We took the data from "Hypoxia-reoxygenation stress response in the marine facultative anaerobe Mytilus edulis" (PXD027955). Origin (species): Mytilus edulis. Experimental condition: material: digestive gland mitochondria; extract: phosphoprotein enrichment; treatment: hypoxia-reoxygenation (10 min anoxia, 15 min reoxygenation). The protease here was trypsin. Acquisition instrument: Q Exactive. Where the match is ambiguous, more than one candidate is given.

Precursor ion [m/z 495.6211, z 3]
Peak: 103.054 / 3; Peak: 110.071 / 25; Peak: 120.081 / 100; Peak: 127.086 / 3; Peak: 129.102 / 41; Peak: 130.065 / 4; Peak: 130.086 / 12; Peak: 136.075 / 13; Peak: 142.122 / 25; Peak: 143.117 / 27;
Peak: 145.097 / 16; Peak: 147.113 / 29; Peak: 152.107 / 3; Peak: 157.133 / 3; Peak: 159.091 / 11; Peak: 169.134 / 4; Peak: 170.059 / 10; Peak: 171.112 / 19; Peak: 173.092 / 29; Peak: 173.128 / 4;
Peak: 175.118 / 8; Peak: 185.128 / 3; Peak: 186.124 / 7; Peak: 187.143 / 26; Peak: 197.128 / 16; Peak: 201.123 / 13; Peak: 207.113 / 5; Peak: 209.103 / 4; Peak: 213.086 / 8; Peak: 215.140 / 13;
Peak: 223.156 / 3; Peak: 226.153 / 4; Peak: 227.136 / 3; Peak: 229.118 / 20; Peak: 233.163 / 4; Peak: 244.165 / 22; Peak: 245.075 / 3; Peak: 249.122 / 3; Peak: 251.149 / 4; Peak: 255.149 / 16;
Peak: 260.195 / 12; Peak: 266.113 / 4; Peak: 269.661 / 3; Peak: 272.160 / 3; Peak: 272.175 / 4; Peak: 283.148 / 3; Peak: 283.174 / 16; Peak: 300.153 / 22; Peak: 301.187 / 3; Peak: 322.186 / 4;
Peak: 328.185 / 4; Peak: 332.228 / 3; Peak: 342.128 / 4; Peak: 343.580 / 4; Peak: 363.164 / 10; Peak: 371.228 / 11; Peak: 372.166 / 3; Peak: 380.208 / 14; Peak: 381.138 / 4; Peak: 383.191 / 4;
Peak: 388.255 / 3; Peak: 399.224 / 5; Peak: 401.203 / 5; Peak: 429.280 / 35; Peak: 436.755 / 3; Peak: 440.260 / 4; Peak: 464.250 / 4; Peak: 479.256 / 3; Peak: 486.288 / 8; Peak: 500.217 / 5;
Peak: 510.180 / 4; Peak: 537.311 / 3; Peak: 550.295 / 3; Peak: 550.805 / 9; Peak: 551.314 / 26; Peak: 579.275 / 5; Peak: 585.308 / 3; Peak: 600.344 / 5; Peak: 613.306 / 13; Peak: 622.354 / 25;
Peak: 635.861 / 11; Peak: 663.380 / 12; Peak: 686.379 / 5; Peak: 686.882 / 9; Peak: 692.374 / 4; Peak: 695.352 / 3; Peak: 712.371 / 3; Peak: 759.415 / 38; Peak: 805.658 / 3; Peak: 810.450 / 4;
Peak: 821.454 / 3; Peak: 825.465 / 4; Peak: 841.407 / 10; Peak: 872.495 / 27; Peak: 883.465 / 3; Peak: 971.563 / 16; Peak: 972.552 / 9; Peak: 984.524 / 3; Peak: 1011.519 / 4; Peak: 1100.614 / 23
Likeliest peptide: ITAVEVLHAYQIK
Assignment confidence: 99%
Mods: none
Theoretical neutral mass: 1483.8399 Da
Mass error: +1.1 ppm
Bonds covered: 12 of 12
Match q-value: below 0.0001
Neutral mass: 1483.841 Da
Residues the ladder does not order: none
Explained peaks:
129.102: y1-H2O
759.415: y6
147.113: y1
872.495: y7
187.143: a2
551.314: y4
622.354: y5
110.071: immonium H
1100.614: y9
300.153: int AVE
197.128: b2-H2O
971.563: y8
380.208: y6^2
215.140: b2
136.075: immonium Y
130.086: y1-NH3
260.195: y2
635.861: y11^2
371.228: y3-NH3
363.164: int AYQ
550.805: y9^2
486.288: y8^2
401.203: int TAVE
399.224: int AVEV
600.344: y10^2
686.379: y12^2
328.185: int VEV
322.186: int LHA
372.166: int HAY
388.255: y3
272.160: int TAV
436.755: y7^2